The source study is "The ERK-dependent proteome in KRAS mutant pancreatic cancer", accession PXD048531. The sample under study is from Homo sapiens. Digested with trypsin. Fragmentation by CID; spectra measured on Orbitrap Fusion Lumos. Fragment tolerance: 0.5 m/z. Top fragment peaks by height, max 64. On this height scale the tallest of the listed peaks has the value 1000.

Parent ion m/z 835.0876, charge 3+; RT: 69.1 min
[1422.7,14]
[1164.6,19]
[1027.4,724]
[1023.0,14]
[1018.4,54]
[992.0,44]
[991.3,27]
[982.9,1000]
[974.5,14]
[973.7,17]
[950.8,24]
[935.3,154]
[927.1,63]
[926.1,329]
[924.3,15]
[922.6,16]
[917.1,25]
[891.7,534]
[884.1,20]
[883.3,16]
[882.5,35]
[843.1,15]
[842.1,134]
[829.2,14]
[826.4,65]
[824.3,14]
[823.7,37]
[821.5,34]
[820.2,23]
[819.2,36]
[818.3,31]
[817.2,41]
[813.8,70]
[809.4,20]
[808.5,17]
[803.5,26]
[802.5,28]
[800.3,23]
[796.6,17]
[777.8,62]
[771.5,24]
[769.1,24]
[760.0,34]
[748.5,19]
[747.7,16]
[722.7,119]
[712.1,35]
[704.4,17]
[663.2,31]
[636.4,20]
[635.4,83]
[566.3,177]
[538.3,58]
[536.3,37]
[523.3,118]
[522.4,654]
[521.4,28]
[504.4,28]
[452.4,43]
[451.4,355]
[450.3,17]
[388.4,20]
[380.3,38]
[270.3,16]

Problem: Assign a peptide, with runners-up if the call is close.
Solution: (+304.21)-SGSPSDNSGAEEMEVSLAK(+304.21)
Confidence in the match: secure
Close rivals: n/a

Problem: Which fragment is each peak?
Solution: y1 451.4 | y1 13C 452.4 | y2-H2O 504.4 | y2 522.4 | y2 13C 523.3 | b3 536.3 | b9-H2O²⁺ 538.3 | y3 635.4 | y3 13C 636.4 | b12²⁺ 712.1 | y4 722.7 | y5 821.5 | b14²⁺ 842.1 | b15-H2O²⁺ 882.5 | b15²⁺ 891.7 | b16-H2O²⁺ 926.1 | b16²⁺ 935.3 | y6 950.8 | b17-H2O²⁺ 982.9 | b18²⁺ 1027.4 | b10 1164.6 | b12 1422.7

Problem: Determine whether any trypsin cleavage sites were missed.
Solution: No missed sites.

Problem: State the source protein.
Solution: RAC-alpha serine/threonine-protein kinase (AKT1, P31749), residues 122 to 140.

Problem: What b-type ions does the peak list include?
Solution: b3, b10, b12, b14, b15, b16 and b18.